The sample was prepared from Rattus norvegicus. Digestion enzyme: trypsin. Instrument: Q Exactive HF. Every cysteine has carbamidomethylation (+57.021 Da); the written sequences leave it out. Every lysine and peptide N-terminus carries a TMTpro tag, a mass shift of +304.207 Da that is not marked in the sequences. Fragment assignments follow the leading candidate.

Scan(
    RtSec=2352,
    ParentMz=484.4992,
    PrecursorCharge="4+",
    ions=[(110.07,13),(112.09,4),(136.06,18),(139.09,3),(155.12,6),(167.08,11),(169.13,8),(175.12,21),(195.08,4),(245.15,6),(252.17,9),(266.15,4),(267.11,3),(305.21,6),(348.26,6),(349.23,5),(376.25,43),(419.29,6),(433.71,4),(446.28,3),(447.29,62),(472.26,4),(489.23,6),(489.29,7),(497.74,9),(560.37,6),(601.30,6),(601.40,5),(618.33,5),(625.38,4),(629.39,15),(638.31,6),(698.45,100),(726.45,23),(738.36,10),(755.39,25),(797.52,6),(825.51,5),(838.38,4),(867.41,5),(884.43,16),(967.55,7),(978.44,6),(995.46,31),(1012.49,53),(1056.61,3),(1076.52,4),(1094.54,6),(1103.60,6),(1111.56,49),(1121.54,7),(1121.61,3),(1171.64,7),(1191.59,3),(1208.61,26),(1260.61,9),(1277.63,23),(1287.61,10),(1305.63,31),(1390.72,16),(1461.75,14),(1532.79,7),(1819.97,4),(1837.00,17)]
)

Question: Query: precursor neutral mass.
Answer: A neutral mass of 1933.968 Da follows from (m/z − 1.00728) × 4.

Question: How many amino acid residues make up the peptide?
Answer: 14 amino acid residues.

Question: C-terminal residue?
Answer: R, that is, arginine.

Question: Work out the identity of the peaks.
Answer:
y1 175.12
y4 489.29
y4++ 245.15
y5 618.33
y6 755.39
y7 884.43
y8 1012.49
y9 1111.56
y10 1208.61
b1 376.25
b2 447.29
b3 560.37
y4-NH3 472.26
y5-NH3 601.30
y6-NH3 738.36
y7-NH3 867.41
y7-H2O++ 433.71
y8-NH3 995.46
y8-H2O++ 497.74
y9-NH3 1094.54
y10-NH3 1191.59
y11-H3PO4 1277.63
y12-H3PO4 1390.72
y13-H3PO4 1461.75
b4-H3PO4 629.39
b5-H3PO4 726.45
b6-H3PO4 825.51
a1 348.26
a2 419.29
internal-EH 267.11
H immonium 110.07
R-NH3 immonium 112.09
tag ion 305.21

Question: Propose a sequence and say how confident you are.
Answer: AALS[Phospho]PVQEHETGRR (confidence 99%)

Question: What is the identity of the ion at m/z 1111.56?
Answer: The peak at m/z 1111.56 belongs to y9, i.e. the last 9 residues (VQEHETGRR), charge 1+.